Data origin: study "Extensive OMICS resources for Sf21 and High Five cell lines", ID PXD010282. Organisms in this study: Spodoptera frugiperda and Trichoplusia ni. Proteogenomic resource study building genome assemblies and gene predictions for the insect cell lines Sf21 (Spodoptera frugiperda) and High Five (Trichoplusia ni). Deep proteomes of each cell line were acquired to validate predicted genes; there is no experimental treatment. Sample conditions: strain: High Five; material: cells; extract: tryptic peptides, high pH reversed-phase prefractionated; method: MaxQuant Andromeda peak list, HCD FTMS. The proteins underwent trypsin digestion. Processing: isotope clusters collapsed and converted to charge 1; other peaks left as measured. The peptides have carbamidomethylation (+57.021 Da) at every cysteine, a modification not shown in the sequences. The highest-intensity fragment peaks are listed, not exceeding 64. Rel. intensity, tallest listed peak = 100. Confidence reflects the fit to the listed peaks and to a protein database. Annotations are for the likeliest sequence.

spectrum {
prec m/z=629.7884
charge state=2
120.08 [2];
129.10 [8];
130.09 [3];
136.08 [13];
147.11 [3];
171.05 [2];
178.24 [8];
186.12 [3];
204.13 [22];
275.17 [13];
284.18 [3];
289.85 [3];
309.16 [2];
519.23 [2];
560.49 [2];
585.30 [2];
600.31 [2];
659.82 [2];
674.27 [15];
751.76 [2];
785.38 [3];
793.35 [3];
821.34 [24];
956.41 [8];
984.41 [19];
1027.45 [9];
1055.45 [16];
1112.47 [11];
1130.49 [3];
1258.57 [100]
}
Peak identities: 120.08 -> F immonium | 129.10 -> y1-H2O | 130.09 -> y1-NH3 | 136.08 -> Y immonium | 147.11 -> y1 | 186.12 -> y2-H2O | 204.13 -> y2 | 275.17 -> y3 | 585.30 -> y5 | 674.27 -> b6 | 785.38 -> y7 | 793.35 -> a7 | 821.34 -> b7 | 956.41 -> a8 | 984.41 -> b8 | 1027.45 -> a9 | 1055.45 -> b9 | 1112.47 -> b10 | 1258.57 -> precursor
Best candidate: SRDDAEFYAGK
Reliability: probable
Matched intensity: 90%
From protein: Large ribosomal subunit protein eL33 (LOC113493012, A0A7E5VE68)
Protein positions: 81-91
Protein's organism: Trichoplusia ni